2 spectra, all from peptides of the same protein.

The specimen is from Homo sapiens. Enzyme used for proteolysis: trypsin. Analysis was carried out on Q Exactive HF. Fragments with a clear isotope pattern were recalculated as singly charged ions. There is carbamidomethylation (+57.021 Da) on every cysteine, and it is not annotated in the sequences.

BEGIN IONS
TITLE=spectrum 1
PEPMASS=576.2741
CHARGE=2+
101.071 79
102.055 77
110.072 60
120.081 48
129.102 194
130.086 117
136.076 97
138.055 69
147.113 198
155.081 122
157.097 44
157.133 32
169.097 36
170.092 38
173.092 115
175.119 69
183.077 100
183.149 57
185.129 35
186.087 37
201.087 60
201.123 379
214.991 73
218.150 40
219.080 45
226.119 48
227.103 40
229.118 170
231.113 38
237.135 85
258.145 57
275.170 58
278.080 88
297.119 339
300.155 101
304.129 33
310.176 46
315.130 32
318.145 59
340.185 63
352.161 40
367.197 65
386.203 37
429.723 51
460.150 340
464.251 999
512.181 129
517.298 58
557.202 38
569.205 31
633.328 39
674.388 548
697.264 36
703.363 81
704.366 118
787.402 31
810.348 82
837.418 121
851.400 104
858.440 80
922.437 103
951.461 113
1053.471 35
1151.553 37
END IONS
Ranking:
  EANM[+31.9898]PLPGYK	90%
Peak assignments:
464.251	y4
674.388	y6
460.150	b4-H2O
297.119	b3-H2O
147.113	y1
129.102	y1-H2O
155.081	int PG
837.418	y7
130.086	y1-NH3
173.092	a2
951.461	y8
183.077	b2-H2O
136.076	Imm-Y
278.080	int NM[+31.9898]
102.055	a1
367.197	y3
201.087	b2
318.145	int PGY
310.176	y2
557.202	b5-H2O
186.087	int AN
315.130	b3

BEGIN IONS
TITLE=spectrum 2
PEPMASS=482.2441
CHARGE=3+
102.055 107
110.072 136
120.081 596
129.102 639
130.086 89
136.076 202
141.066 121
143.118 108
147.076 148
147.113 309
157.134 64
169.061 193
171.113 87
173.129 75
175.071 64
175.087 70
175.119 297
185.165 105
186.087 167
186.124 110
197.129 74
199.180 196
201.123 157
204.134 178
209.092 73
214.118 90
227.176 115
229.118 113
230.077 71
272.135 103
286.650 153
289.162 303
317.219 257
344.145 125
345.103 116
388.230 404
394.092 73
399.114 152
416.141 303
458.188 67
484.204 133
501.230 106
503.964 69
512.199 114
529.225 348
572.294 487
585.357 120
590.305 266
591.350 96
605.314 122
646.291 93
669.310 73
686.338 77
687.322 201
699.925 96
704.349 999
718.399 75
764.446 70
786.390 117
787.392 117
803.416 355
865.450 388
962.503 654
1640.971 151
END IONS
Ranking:
  ANDDIIVNW[+15.9949]VNR	90%
Peak assignments:
704.349	y5
572.294	y4-H2O
388.230	y3
803.416	y6
529.225	b5
289.162	y2
416.141	b4
175.119	y1
590.305	y4
687.322	y5-NH3
169.061	b2-NH3
186.087	b2
399.114	b4-NH3
344.145	int DDI
787.392	y6-NH3 iso1
786.390	y6-NH3
345.103	int NDD
512.199	b5-NH3
501.230	a5
272.135	y2-NH3
458.188	int NDDI

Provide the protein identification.
Plastin-3 (PLS3, P13797).

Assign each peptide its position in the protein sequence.
EANMPLPGYK (43-52), ANDDIIVNWVNR (519-530).

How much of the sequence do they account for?
3%, that is 22 of 630 residues.